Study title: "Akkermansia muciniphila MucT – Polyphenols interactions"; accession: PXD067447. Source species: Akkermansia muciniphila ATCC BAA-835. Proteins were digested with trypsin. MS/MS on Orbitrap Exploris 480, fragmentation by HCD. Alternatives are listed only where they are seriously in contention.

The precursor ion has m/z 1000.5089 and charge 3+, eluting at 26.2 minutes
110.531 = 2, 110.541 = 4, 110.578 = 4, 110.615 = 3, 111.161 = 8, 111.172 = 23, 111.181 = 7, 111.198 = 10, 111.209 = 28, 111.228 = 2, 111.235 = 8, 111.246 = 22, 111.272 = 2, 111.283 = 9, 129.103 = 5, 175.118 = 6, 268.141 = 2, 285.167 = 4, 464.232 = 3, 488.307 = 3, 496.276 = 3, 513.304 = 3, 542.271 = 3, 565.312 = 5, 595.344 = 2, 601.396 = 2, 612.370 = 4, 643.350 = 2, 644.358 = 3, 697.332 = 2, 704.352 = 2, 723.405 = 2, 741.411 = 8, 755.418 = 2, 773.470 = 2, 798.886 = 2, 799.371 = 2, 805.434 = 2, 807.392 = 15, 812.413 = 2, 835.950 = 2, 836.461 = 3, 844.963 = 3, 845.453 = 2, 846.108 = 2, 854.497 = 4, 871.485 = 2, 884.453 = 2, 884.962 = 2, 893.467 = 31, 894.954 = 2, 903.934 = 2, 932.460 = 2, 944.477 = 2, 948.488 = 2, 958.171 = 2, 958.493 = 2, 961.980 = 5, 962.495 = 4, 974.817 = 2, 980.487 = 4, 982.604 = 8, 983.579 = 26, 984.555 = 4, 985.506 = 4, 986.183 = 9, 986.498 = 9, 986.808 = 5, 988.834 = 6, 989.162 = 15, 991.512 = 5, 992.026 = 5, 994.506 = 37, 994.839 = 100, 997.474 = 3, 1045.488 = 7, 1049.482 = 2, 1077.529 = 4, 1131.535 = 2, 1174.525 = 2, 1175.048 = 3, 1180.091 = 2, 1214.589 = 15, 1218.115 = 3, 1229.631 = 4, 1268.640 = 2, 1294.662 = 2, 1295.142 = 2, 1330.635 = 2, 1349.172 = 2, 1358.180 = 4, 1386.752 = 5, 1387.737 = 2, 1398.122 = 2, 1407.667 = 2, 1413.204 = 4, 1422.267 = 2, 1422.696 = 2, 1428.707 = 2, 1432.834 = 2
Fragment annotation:
y1	175.118
y4	565.312
y8	980.487
y9	1077.529
y10	1214.589
y13^2	807.392
y19^2	1180.091
y20^2	1229.631
y22^2	1358.180
b2	285.167
b4	542.271
b7	932.460
b11	1386.752
b13^2	835.950
b14^2	893.467
b15^2	961.980
b20^2	1218.115
b22^2	1349.172
b23^2	1413.204
y13-17^2	798.886
b2-17	268.141
b14-18^2	884.453
b14-17^2	884.962
precursor-18^3	994.506
precursor-17^3	994.839
What it could be:
- QRQEVYQVLLEQRDHPTANEVYQR 0.99
Mods: none
Share of listed intensity explained: 43%
Backbone bonds with an ion: 12 of 23
From protein: Ferric uptake regulator, Fur family (Amuc_0486, B2UNV4)
Precursor neutral mass: 2998.505 Da
Residues the ladder does not order: Q1-R2, Q3-E4, Y6-Q7, V8-E11, Q12-R13, T17-E20, V21-Y22